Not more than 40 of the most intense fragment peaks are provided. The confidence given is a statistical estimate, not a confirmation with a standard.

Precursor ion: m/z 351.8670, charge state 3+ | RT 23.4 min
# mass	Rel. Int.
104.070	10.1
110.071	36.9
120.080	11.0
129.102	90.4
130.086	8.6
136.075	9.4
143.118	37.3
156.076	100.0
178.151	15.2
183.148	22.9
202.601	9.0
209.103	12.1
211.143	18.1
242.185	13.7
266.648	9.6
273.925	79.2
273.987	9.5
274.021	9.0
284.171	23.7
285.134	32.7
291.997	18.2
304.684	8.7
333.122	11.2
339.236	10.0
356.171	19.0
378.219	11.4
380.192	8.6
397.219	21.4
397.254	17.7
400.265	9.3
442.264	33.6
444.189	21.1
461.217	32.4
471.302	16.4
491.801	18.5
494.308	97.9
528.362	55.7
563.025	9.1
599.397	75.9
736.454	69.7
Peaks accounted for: 156.076 y(1)+, 284.171 y(2)+, 397.254 y(3)+, 494.308 y(4)+, 202.601 b(3)++, 461.217 b(4)+, 397.219 b(4)-CH4SO+, 444.189 b(4)-NH3+, 333.122 int(M[Oxidation]QG), 339.236 int(PLK), 110.071 immonium H
Rank 1: KM[Oxidation]QGVPLKH
Estimated confidence: secure
Mods: oxidation on M2
Calculated mass: 1052.5801 Da
Bond coverage: 6 of 8
Source protein: DNA-binding protein SATB1 (SATB1, Q01826)
Location: 51-59
Organism: Homo sapiens
Neutral mass: 1052.579 Da

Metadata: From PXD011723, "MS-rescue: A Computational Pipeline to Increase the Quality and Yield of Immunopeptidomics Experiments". The material is from Homo sapiens. Sample details: strain: Jurkat; material: cells; health: T-cell acute lymphoblastic leukemia; treatment: lysis with sodium deoxycholate; dose: 0.25% (w/v); extract: HLA class I immunoprecipitation (W6/32); fraction: pooled odd fractions. Enzyme field: none; sample not digested. Which instrument? Orbitrap Fusion Lumos.